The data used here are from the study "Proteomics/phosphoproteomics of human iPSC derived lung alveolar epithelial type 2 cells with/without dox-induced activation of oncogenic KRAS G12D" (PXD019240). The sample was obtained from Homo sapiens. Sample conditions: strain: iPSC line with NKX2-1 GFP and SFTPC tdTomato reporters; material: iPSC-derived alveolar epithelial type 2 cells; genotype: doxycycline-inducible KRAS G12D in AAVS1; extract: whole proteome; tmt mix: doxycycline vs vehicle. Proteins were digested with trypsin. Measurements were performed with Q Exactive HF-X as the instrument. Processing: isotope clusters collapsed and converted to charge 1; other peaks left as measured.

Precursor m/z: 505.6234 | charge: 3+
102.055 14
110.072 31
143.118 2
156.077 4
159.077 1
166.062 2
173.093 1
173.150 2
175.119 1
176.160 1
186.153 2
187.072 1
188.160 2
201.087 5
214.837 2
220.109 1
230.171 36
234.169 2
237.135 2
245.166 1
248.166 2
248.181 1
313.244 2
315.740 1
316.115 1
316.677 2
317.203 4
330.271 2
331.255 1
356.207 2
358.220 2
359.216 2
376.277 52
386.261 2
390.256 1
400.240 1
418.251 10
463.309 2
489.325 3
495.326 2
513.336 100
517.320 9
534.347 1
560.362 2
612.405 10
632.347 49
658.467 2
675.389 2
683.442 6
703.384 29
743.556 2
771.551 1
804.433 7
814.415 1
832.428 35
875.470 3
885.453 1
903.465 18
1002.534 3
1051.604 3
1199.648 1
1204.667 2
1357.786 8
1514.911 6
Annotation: 376.277 [y_1], 513.336 [y_2], 612.405 [y_3], 683.442 [y_4], 317.203 [b_1], 418.251 [b_2], 517.320 [b_3], 632.347 [b_4], 703.384 [b_5], 832.428 [b_6], 903.465 [b_7], 1002.534 [b_8], 495.326 [y_2-H2O], 400.240 [b_2-H2O], 814.415 [b_6-H2O], 885.453 [b_7-H2O], 390.256 [a_2], 489.325 [a_3], 675.389 [a_5], 804.433 [a_6], 875.470 [a_7], 159.077 [int. DA-CO], 173.093 [int. AE-CO], 187.072 [int. DA], 201.087 [int. AE], 237.135 [int. VH], 316.115 [int. DAE], 102.055 [imm(E)], 110.072 [imm(H)], 230.171 [intact tag]
Proposed sequence: (+229.16)-STVDAEAVHK(+229.16) [confident]
Mods: a TMT 6/10/11-plex tag on the N-terminus and a TMT 6/10/11-plex tag on K10
Molecular formula: C60[13C]8H113N15[15N]2O21
Calculated monoisotopic mass: 1513.8506 Da
Share of listed intensity explained: 87%
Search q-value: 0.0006
Source protein: DNA mismatch repair protein Msh6 (MSH6, P52701)
Measured neutral mass: 1513.848 Da